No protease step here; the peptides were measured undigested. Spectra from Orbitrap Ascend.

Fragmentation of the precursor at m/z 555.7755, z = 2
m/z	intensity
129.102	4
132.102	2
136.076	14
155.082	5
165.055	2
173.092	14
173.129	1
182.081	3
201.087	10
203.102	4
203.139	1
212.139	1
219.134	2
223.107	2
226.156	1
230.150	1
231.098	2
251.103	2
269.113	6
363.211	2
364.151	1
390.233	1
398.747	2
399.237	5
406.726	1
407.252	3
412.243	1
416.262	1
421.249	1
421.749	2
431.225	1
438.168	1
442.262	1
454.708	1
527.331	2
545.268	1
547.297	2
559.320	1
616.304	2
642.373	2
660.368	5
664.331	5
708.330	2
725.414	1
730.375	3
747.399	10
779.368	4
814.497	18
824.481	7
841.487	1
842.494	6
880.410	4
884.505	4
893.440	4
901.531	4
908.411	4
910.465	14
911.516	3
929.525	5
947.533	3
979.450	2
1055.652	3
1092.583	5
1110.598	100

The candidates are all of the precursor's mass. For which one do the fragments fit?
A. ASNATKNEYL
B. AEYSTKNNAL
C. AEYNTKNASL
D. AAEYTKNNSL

Which one? B, AEYSTKNNAL.

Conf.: very high, 99%
Ions assigned: 132.102 = y1; 136.076 = Imm-Y; 173.092 = a2; 201.087 = b2; 203.139 = y2; 364.151 = b3; 431.225 = y4; 454.708 = b8^2; 559.320 = y5; 660.368 = y6; 730.375 = y7-NH3; 747.399 = y7; 893.440 = y8-NH3; 908.411 = b8; 910.465 = y8; 979.450 = b9